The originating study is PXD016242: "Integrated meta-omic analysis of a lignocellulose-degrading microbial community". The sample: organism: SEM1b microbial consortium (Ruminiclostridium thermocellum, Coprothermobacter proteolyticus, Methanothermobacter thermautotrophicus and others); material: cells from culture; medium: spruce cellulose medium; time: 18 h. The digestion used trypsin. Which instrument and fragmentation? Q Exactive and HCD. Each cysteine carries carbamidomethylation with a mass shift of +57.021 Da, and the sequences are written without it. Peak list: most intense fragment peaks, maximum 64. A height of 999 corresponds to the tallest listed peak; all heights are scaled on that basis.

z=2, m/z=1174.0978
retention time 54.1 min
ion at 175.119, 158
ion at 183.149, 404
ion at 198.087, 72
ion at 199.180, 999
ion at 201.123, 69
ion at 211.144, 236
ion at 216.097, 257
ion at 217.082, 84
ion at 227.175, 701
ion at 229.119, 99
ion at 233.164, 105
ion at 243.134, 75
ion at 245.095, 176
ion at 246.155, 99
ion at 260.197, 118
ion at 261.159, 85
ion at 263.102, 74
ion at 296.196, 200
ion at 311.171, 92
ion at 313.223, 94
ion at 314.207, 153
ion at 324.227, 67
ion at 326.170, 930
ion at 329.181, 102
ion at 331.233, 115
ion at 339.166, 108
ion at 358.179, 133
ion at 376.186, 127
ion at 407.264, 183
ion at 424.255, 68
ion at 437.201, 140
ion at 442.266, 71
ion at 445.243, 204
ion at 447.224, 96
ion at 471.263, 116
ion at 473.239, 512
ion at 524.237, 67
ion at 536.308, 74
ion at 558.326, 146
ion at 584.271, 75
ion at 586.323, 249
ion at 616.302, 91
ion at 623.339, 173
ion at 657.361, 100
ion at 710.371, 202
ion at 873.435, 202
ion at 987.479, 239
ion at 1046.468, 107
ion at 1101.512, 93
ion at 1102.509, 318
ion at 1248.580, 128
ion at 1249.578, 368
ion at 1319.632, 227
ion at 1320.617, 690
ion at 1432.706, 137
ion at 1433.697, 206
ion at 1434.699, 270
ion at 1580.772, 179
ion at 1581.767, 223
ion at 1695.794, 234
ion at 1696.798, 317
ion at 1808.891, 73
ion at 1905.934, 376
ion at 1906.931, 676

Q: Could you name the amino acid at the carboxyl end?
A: Lysine (K).

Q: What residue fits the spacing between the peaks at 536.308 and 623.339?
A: The step is 87.031; serine (S) has residue mass 87.032 and matches it.

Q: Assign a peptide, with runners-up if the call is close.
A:
  LISQPIDFIAFN(+0.98)NYSSEFIK [95%]

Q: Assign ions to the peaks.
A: 199.180 is a2, 326.170 is internal PID, 227.175 is b2, 1320.617 is y11, 1906.931 is y16 isotope, 473.239 is internal PIDF, 183.149 is internal PI-CO, 1905.934 is y16, 1249.578 is y10, 1102.509 is y9, 1696.798 is y14 isotope, 1434.699 is y12 isotope, 216.097 is internal SQ, 586.323 is internal PIDFI, 987.479 is y8, 211.144 is internal PI, 1695.794 is y14, 1581.767 is y13 isotope, 1433.697 is y12, 710.371 is y6, 873.435 is y7, 296.196 is b3-H2O, 407.264 is y3, 1580.772 is y13, 623.339 is y5, 314.207 is b3, 376.186 is internal IDF, 260.197 is y2, 233.164 is internal FI-CO, 329.181 is internal ISQ, 657.361 is internal PIDFIA, 229.119 is internal ID, 447.224 is internal DFIA, 311.171 is internal ISQ-H2O, 261.159 is internal FI, 217.082 is internal SE, 263.102 is internal DF, 536.308 is y4, 1808.891 is y15, 198.087 is internal SQ-H2O, 442.266 is b4, 201.123 is internal IS, 424.255 is b4-H2O

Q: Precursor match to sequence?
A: Since the calculated m/z is 1174.0965, the error works out to +1.1 ppm.

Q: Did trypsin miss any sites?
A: The peptide contains none.

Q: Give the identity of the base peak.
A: The peak at m/z 199.180 is a2: the first 2 residues (LI), charge 1+, minus CO.